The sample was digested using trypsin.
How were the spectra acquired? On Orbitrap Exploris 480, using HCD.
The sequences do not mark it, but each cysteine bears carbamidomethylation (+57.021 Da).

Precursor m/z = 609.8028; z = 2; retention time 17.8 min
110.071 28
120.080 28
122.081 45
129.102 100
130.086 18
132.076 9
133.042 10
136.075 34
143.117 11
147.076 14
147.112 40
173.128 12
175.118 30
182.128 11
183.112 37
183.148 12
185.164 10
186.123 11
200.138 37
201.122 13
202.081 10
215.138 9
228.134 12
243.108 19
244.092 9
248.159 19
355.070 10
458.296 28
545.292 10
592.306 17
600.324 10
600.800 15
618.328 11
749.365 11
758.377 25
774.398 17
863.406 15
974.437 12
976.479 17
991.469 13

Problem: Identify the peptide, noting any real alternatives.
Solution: QVQNMCPITK
Confidence in the match: 0.99
Next best: none

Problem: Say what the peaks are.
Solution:
mz,ion
129.102,y1-H2O
147.112,y1
200.138,a2
458.296,y4
248.159,y2
130.086,y1-NH3
600.800,parent-H2O(2+)
863.406,y7
991.469,y8
974.437,y8-NH3
228.134,b2
618.328,y5
749.365,y6
133.042,C(cam) immonium

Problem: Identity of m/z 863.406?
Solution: The peak at m/z 863.406 is the ion y7, which here means the last 7 residues (NMCPITK), charge 1+.

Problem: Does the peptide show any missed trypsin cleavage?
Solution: No missed sites.